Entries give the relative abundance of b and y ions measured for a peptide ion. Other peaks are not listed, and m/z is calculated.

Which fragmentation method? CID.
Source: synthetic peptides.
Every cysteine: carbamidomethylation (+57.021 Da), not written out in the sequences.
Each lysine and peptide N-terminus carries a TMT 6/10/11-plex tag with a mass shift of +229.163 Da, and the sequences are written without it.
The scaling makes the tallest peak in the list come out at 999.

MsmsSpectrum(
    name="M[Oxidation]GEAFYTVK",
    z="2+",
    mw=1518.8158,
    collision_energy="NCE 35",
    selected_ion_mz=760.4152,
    peak_list=[(370.231,40,"y4 2+"),(376.276,999,"y1"),(377.206,460,"b1"),(434.227,80,"b2"),(443.765,10,"y5 2+"),(475.344,390,"y2"),(479.284,20,"y6 2+"),(543.805,60,"y7 2+"),(563.270,539,"b3"),(572.316,20,"y8 2+"),(576.392,619,"y3"),(634.307,260,"b4"),(739.455,919,"y4"),(781.375,190,"b5"),(886.524,460,"y5"),(944.439,250,"b6"),(957.561,909,"y6"),(1045.486,200,"b7"),(1086.603,50,"y7"),(1143.625,440,"y8"),(1144.555,569,"b8")]
)

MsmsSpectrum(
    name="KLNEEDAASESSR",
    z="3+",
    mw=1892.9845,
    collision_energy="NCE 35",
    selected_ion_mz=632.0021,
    peak_list=[(262.151,10,"y2"),(294.218,60,"b1 2+"),(318.651,10,"y6 2+"),(349.183,190,"y3"),(350.760,70,"b2 2+"),(407.781,210,"b3 2+"),(472.302,220,"b4 2+"),(478.226,20,"y4"),(536.824,190,"b5 2+"),(565.258,110,"y5"),(587.428,100,"b1"),(594.337,999,"b6 2+"),(597.747,20,"y11 2+"),(665.374,430,"b8 2+"),(700.512,30,"b2"),(707.332,509,"y7"),(708.890,320,"b9 2+"),(773.412,320,"b10 2+"),(816.928,170,"b11 2+"),(822.359,130,"y8"),(943.598,10,"b4"),(951.401,100,"y9"),(1080.444,30,"y10"),(1194.487,30,"y11"),(1307.571,40,"y12")]
)

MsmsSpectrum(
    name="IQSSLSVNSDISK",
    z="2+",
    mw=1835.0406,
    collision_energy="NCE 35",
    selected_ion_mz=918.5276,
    peak_list=[(343.254,250,"b1"),(376.276,310,"y1"),(463.308,340,"y2"),(471.313,280,"b2"),(539.801,50,"y8 2+"),(558.345,170,"b3"),(576.392,999,"y3"),(596.343,10,"y9 2+"),(645.377,340,"b4"),(683.375,10,"y11 2+"),(691.419,140,"y4"),(747.404,30,"y12 2+"),(758.461,350,"b5"),(778.451,200,"y5"),(845.493,340,"b6"),(892.494,509,"y6"),(944.561,170,"b7"),(991.562,160,"y7"),(1058.604,160,"b8"),(1078.594,470,"y8"),(1145.636,60,"b9"),(1191.678,200,"y9"),(1260.663,859,"b10"),(1278.710,190,"y10"),(1365.742,270,"y11"),(1373.747,150,"b11"),(1460.779,150,"b12"),(1493.801,320,"y12")]
)

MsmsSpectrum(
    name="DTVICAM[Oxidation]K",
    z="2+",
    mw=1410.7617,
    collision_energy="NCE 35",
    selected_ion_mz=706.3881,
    peak_list=[(345.197,599,"b1"),(376.276,370,"y1"),(377.693,50,"y4 2+"),(446.245,400,"b2"),(483.769,20,"y6 2+"),(523.311,170,"y2"),(534.293,10,"y7 2+"),(545.313,989,"b3"),(594.348,330,"y3"),(658.397,999,"b4"),(754.379,619,"y4"),(818.428,360,"b5"),(867.463,709,"y5"),(889.465,290,"b6"),(966.531,200,"y6"),(1036.500,170,"b7"),(1067.579,500,"y7")]
)

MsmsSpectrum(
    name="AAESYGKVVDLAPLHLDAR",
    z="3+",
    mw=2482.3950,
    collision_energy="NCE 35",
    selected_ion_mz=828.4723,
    peak_list=[(246.156,70,"y2"),(301.207,20,"b1"),(361.183,20,"y3"),(372.244,20,"b2"),(474.267,40,"y4"),(501.287,50,"b3"),(560.809,10,"y10 2+"),(583.335,140,"b7 2+"),(588.319,40,"b4"),(610.343,10,"y11 2+"),(611.326,30,"y5"),(632.869,150,"b8 2+"),(659.878,20,"y12 2+"),(682.403,110,"b9 2+"),(724.410,30,"y6"),(739.916,999,"b10 2+"),(751.382,70,"b5"),(796.458,450,"b11 2+"),(808.404,260,"b6"),(821.463,90,"y7"),(831.977,80,"b12 2+"),(838.506,10,"y13 2+"),(867.017,30,"y14 2+"),(880.503,20,"b13 2+"),(892.500,100,"y8"),(937.045,40,"b14 2+"),(948.549,40,"y15 2+"),(992.065,60,"y16 2+"),(1005.584,290,"y9"),(1056.586,50,"y17 2+"),(1062.117,50,"b16 2+"),(1092.105,10,"y18 2+"),(1119.630,539,"b17 2+"),(1120.611,470,"y10"),(1155.149,50,"b18 2+"),(1165.662,220,"b7"),(1219.679,40,"y11"),(1264.730,10,"b8"),(1318.748,10,"y12"),(1363.799,10,"b9"),(1478.826,20,"b10"),(1591.910,10,"b11"),(1662.947,20,"b12")]
)

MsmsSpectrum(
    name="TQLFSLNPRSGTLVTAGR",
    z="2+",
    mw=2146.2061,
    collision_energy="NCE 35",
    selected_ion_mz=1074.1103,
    peak_list=[(331.218,81,"b1"),(404.225,81,"y4"),(459.276,324,"b2"),(503.294,54,"y5"),(572.361,270,"b3"),(614.841,27,"y12 2+"),(616.378,81,"y6"),(671.383,54,"y13 2+"),(714.900,54,"y14 2+"),(717.425,81,"y7"),(719.429,351,"b4"),(774.447,108,"y8"),(788.434,135,"y15 2+"),(806.461,216,"b5"),(822.967,216,"b13 2+"),(844.976,135,"y16 2+"),(861.479,297,"y9"),(872.501,189,"b14 2+"),(909.005,216,"y17 2+"),(919.545,351,"b6"),(923.025,135,"b15 2+"),(958.544,486,"b16 2+"),(987.055,675,"b17 2+"),(1017.580,135,"y10"),(1033.588,999,"b7")]
)

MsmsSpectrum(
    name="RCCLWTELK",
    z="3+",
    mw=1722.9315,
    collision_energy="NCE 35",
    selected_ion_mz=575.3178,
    peak_list=[(193.639,10,"b1 2+"),(273.655,30,"b2 2+"),(353.670,90,"b3 2+"),(376.276,420,"y1"),(386.271,20,"b1"),(410.212,120,"b4 2+"),(489.360,869,"y2"),(503.252,330,"b5 2+"),(546.302,40,"b2"),(553.775,350,"b6 2+"),(618.402,999,"y3"),(674.839,190,"b8 2+"),(706.333,10,"b3"),(719.450,559,"y4"),(819.417,80,"b4"),(905.529,120,"y5"),(1005.496,60,"b5"),(1018.613,20,"y6"),(1106.544,10,"b6"),(1235.586,20,"b7"),(1348.670,10,"b8")]
)

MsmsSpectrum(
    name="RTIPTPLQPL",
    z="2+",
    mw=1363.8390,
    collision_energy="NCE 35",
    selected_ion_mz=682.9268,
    peak_list=[(229.155,110,"y2"),(386.271,10,"b1"),(399.755,10,"b5 2+"),(448.282,10,"b6 2+"),(487.319,10,"b2"),(504.824,120,"b7 2+"),(567.350,30,"y5"),(568.853,999,"b8 2+"),(600.403,70,"b3"),(617.379,50,"b9 2+"),(765.451,30,"y7"),(798.503,100,"b5"),(878.535,10,"y8"),(1008.640,130,"b7"),(1136.699,410,"b8")]
)

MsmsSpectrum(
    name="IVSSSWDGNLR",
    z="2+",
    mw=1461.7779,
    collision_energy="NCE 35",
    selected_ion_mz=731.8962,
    peak_list=[(288.203,10,"y2"),(343.254,220,"b1"),(424.206,10,"y7 2+"),(442.323,210,"b2"),(459.267,999,"y4"),(511.239,10,"y9 2+"),(529.355,80,"b3"),(574.294,30,"y5"),(616.387,50,"b4"),(703.419,130,"b5"),(760.374,40,"y6"),(847.406,40,"y7"),(889.498,60,"b6"),(934.438,80,"y8"),(1004.525,949,"b7"),(1021.470,230,"y9"),(1061.547,30,"b8"),(1120.538,390,"y10"),(1175.589,60,"b9"),(1288.673,50,"b10")]
)